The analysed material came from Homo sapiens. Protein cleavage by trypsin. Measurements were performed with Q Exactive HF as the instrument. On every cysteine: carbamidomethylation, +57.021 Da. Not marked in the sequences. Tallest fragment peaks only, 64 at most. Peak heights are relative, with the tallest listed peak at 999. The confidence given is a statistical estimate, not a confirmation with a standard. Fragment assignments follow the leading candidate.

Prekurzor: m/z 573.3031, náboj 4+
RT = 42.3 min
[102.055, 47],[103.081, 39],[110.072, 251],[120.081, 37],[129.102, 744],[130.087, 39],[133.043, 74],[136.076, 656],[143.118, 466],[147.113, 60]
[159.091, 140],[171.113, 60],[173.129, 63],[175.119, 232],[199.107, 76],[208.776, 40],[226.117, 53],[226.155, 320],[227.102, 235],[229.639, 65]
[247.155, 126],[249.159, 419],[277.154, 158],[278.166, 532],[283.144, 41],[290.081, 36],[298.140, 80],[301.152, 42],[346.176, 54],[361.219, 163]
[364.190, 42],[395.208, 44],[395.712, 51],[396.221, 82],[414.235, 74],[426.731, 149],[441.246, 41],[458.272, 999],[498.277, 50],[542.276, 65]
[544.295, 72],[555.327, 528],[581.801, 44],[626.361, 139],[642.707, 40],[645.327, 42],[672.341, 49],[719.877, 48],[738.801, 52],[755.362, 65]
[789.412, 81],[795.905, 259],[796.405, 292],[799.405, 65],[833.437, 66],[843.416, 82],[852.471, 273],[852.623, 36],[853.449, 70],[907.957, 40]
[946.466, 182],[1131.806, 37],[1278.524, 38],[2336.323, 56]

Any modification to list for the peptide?
Negative.

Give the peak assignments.
y1 +R = 175.119, y3 +SV = 361.219, y4 +P = 458.272, y4 2+ = 229.639, y5 +P = 555.327, y5 2+ = 278.166, y6 +A = 626.361, y8 +PE = 852.471, y8 2+ = 426.731, y11 3+ +PKY = 414.235, y15 2+ = 843.416, b2 +IY = 277.154, b3 +S = 364.190, b12 2+ = 719.877, y4-NH3 = 441.246, b3-H2O = 346.176, b16-H2O 2+ = 907.957, a2 = 249.159, PE-CO internal = 199.107, PK internal = 226.155, PE internal = 227.102, EC internal = 290.081, PEA internal = 298.140, immonium E = 102.055, immonium C(cam) = 133.043, immonium Y = 136.076

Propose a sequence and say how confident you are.
IYSLKVECGPKYPEAPPSVR [99%]

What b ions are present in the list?
b2, b3 and b12.

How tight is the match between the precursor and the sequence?
Theoretical m/z 573.3030; mass error +0.2 ppm.

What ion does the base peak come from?
m/z 458.272, ion y4, the last 4 residues (PSVR), charge 1+.